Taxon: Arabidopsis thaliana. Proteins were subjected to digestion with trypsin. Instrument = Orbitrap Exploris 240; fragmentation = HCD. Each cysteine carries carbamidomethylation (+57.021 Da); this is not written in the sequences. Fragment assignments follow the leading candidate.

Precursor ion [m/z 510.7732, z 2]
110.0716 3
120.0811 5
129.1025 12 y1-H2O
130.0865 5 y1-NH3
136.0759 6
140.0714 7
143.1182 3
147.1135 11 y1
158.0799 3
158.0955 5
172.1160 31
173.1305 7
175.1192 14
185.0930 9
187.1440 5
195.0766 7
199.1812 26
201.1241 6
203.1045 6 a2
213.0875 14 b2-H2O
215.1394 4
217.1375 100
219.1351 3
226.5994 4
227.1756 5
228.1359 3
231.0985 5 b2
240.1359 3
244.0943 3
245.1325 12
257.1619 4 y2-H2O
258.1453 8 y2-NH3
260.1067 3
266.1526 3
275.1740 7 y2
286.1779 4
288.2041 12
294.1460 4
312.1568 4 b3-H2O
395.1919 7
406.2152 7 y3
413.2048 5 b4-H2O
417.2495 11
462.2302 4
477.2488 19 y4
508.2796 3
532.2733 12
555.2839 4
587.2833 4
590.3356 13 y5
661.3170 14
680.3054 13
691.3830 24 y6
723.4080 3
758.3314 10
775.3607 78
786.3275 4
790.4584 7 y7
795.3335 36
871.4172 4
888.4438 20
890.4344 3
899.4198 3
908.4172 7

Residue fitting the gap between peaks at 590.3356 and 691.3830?
Subtraction gives 101.0474, which matches the residue mass of threonine (T) (101.0477).

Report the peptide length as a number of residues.
9 amino acid residues.

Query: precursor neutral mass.
Taking the proton mass 1.00728 off the m/z and then multiplying by 2 gives 1019.532 Da.

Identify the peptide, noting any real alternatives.
ETVTLAMQK [99%]

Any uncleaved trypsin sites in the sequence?
No site was missed.

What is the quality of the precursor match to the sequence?
m/z calculated: 510.7733. Resulting error: -0.3 ppm.